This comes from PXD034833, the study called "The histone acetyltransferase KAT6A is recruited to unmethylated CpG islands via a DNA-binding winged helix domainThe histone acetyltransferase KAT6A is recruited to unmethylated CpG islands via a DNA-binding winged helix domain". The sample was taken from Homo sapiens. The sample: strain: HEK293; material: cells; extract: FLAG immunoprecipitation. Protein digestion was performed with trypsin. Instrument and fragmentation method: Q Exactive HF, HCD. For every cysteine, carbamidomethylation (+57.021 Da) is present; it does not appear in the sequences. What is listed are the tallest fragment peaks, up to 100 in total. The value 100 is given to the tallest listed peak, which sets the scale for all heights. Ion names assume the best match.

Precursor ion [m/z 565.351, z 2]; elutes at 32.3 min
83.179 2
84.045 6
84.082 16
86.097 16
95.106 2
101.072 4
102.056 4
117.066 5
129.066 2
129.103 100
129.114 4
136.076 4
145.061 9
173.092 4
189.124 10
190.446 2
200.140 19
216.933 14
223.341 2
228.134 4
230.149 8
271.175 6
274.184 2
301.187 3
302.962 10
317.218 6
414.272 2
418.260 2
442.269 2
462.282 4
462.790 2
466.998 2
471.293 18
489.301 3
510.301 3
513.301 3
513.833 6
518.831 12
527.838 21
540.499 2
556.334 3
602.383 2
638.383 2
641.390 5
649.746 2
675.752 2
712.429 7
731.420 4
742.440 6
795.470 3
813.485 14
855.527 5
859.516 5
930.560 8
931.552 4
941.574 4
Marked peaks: 84.05 imm. E-18, 84.08 imm. K-17, 86.10 imm. L/I, 102.06 imm. E, 173.09 int. AT, 189.12 y2, 200.14 b2, 230.15 int. TK, 271.18 b3, 301.19 int. ATK, 317.22 y3, 414.27 int. LATK, 418.26 y4, 462.28 b9-18(2+), 471.29 b9(2+), 489.30 y5, 510.30 b5-18, 518.83 b10-18(2+), 527.84 b10(2+), 556.33 parent-18(2+), 602.38 y6, 641.39 b6, 712.43 b7, 731.42 y7, 795.47 b8-18, 813.49 b8, 859.52 y8, 930.56 y9, 941.57 b9
Proposed sequence: AKAKELATKLG (confidence 0.99)
Modified residues: none; Molecular formula: C50H92N14O15; Matched intensity: 51%; Cleavages seen: 9 of 10; Source protein: Large ribosomal subunit protein eL8 (RPL7A, P62424); Neutral mass: 1128.687 Da